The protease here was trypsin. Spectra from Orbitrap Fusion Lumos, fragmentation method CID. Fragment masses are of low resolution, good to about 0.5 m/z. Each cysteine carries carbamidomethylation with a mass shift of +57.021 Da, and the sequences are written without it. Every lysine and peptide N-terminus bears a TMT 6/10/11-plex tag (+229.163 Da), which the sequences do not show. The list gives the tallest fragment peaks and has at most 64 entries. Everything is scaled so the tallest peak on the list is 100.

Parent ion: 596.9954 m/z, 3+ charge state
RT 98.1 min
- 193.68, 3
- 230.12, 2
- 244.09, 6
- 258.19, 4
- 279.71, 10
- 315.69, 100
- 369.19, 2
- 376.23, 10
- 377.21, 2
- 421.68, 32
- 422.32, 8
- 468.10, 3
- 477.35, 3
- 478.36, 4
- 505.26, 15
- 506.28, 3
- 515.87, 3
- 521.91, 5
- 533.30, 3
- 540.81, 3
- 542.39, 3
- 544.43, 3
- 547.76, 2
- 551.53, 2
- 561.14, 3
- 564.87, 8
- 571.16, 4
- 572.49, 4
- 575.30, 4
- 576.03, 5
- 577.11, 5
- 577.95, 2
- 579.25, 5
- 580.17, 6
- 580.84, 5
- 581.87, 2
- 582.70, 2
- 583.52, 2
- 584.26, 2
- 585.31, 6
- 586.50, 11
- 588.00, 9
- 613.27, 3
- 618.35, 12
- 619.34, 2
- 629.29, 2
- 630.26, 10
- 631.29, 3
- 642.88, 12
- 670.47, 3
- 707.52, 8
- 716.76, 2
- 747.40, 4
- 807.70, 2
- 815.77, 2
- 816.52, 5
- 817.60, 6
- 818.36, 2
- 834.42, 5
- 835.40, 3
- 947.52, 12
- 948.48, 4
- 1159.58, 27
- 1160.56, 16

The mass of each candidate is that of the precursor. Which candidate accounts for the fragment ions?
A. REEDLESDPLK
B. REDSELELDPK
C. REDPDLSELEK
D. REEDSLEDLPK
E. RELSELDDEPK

Answer: C

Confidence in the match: secure, 99%
Fragment annotation:
b1^2+: 193.68
b2^2+: 258.19
b3^2+: 315.69
y1: 376.23
y1 iso1: 377.21
b5^2+: 421.68
b6^2+: 478.36
y2: 505.26
y2 iso1: 506.28
b7^2+: 521.91
b8^2+: 586.50
b3-NH3: 613.27
y3: 618.35
y3 iso1: 619.34
b3: 630.26
b3 iso1: 631.29
b9^2+: 642.88
b10^2+: 707.52
y4: 747.40
y5: 834.42
y5 iso1: 835.40
y6: 947.52
y6 iso1: 948.48
y8: 1159.58
y8 iso1: 1160.56